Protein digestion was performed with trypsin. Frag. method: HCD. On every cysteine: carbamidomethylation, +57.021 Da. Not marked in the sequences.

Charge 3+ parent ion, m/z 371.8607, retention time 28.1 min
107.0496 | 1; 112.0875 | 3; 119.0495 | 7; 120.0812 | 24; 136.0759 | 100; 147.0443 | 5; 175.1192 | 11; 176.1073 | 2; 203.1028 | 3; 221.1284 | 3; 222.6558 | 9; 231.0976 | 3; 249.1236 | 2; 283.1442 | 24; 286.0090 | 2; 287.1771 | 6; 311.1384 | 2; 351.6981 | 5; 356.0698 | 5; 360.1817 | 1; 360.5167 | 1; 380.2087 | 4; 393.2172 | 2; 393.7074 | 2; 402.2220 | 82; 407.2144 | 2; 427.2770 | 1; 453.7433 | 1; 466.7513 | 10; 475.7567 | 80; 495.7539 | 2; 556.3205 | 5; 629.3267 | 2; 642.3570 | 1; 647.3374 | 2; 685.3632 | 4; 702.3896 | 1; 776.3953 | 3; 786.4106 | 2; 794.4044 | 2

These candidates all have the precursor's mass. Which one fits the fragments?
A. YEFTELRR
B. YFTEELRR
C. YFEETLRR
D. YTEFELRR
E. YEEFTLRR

Option B, YFTEELRR. Matched b and y ions by option: 4 for A, 8 for B, 5 for C, 4 for D and 3 for E.

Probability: 99%
Annotation: 136.08 [immonium Y] | 402.22 [y6++] | 475.76 [y7++] | 120.08 [immonium F] | 283.14 [a2] | 175.12 [y1] | 466.75 [y7-H2O++] | 222.66 [y3++] | 287.18 [y4++] | 351.70 [y5++] | 556.32 [y4-NH3] | 685.36 [y5-NH3] | 203.10 [internal TE-CO] | 112.09 [immonium R-NH3] | 221.13 [internal FT-CO] | 231.10 [internal TE] | 393.71 [y6-NH3++] | 786.41 [y6-NH3] | 311.14 [b2] | 393.22 [y6-H2O++] | 249.12 [internal FT] | 427.28 [y3-NH3] | 702.39 [y5]